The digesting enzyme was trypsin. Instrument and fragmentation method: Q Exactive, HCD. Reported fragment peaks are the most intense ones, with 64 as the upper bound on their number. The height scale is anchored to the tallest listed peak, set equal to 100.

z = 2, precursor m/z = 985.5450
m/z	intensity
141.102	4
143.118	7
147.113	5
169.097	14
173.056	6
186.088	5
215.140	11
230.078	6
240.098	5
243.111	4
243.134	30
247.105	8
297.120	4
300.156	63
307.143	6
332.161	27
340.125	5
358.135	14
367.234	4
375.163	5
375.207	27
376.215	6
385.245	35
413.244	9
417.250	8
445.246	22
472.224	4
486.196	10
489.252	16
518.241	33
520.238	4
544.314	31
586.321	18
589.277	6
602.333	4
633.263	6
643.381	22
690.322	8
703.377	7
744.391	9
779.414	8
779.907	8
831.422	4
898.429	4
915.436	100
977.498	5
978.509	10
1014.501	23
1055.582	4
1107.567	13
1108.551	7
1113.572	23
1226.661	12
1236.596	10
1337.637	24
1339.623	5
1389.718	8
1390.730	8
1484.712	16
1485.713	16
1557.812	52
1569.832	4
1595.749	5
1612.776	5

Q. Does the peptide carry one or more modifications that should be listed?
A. Yes, the peptide is modified: carbamidomethylation on C17.

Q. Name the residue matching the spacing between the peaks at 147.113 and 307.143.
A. Measured gap 160.030 versus residue mass 160.031: a match to cysteine (C) with carbamidomethylation.

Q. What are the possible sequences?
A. LEGIPAYIVVPQTAPNC(cam)K
Est. probability: 0.90

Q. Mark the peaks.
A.
ion	m/z
y8	915.436
b3	300.156
y14	1557.812
a4	385.245
y4	518.241
int. PAYIV	544.314
b2	243.134
int. PAY	332.161
y9	1014.501
y10	1113.572
int. PAYIVV	643.381
int. IPAY	445.246
int. PA	169.097
y11	1226.661
a2	215.140
b4	413.244
b7	744.391
y12 isotope	1390.730
y6	690.322
y12	1389.718
y14²⁺	779.414
y5	589.277
y2	307.143
y1	147.113
int. PA-CO	141.102
Likely interfering peptide: DGGQQFTEEFQTLNPMK, 2+, precursor 985.46. Ions: b2 173.056, b3 230.078, b4 358.135, y3 375.207, b5 486.196, y4 489.252, y5 602.333, b6 633.263, y6 703.377, y8 978.509, y10 1236.596, y11 1337.637, y12 1484.712, y13 1612.776